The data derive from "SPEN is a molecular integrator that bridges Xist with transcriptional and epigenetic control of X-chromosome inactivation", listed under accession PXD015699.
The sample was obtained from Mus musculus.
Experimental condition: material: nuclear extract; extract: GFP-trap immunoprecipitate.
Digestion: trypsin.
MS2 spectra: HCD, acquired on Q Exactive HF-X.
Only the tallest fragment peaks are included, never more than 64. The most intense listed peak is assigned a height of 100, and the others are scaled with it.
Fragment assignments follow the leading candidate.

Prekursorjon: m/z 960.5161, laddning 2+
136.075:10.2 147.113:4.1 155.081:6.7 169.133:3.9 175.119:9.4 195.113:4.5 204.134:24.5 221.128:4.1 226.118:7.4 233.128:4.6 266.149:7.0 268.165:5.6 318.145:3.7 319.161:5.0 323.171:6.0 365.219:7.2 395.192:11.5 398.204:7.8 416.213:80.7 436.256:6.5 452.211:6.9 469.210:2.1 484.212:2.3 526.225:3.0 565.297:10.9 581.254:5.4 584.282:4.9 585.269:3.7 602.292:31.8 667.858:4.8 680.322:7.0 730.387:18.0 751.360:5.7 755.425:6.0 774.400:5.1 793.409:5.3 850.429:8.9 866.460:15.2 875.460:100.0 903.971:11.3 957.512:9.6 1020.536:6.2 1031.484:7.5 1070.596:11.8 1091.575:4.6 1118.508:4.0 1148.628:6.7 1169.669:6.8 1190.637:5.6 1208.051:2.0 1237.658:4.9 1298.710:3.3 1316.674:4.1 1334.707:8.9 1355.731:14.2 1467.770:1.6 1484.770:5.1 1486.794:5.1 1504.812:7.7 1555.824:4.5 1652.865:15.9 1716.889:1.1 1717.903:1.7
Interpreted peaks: 147.11: y1, 155.08: internal GP, 195.11: internal PP, 204.13: y2, 266.15: internal PPA, 268.17: b3, 319.16: y3, 323.17: internal GPPA, 365.22: b4, 395.19: internal PPAE, 398.20: y4-H2O, 416.21: y4, 436.26: b5, 452.21: internal PPAEG, 565.30: b6, 581.25: internal PPAEGE, 584.28: y5-H2O, 585.27: y5-NH3, 602.29: y5, 730.39: y6, 751.36: b8, 850.43: b9, 866.46: y16-H2O++, 875.46: y16++, 903.97: y17++, 957.51: y8, 1070.60: y9, 1091.58: b11, 1169.67: y10, 1190.64: b12, 1298.71: y11, 1355.73: y12, 1484.77: y13, 1486.79: b14-H2O, 1504.81: b14, 1652.87: y15, 1716.89: b16, 1717.90: b16 isotope
First choice: LGPPAEGEVIQVKWPDGK (confidence 99%)
Modifications: none
Calculated mass: 1919.0153 Da
Error: +1.2 ppm
Share of listed intensity explained: 79%
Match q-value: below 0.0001
Organism: Mus musculus
Measured neutral mass: 1919.018 Da
Residues the ladder does not order: none